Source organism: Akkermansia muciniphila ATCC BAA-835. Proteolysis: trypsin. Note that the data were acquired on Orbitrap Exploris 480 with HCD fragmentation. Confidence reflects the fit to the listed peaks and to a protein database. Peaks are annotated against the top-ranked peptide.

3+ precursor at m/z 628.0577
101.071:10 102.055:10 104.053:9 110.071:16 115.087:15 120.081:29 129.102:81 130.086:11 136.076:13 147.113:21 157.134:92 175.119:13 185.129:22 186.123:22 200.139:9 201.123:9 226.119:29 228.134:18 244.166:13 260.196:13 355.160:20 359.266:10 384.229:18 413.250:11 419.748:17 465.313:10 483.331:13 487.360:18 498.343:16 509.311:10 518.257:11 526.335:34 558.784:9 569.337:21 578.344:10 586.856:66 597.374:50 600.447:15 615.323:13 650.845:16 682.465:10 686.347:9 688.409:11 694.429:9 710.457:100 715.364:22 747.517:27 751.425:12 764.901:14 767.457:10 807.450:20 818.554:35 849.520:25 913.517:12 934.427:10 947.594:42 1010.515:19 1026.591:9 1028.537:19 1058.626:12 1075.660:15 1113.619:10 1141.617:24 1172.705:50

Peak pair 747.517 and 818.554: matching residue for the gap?
Subtraction gives 71.037, which matches the residue mass of alanine (A) (71.037).

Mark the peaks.
y(1)	147.11
y(2)	260.20
y(3)	359.27
y(4)	487.36
y(5)	600.45
y(6)	747.52
y(7)	818.55
y(8)	947.59
y(9)	1075.66
y(10)	1172.71
y(10)^2	586.86
y(15)^2	849.52
b(2)	185.13
b(5)	483.33
b(6)	597.37
b(7)	710.46
y(1)-H2O	129.10
y(1)-NH3	130.09
y(9)-NH3	1058.63
y(10)-NH3^2	578.34
b(5)-H2O	465.31
a(2)	157.13
a(7)	682.47
internal-GK	186.12
internal-IN-CO	200.14
internal-PQ	226.12
internal-IN	228.13
internal-PQE	355.16
internal-GKIN	413.25
internal-PQEAFI	686.35
Q immonium	101.07
E immonium	102.06
F immonium	120.08

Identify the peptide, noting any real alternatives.
AIGKINIPQEAFIKVLK
Conf.: very high

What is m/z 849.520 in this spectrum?
m/z 849.520 represents y(15)^2, namely the last 15 residues (GKINIPQEAFIKVLK), charge 2+.

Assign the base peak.
The annotation at m/z 710.457 is b(7), which stands for the first 7 residues (AIGKINI), charge 1+.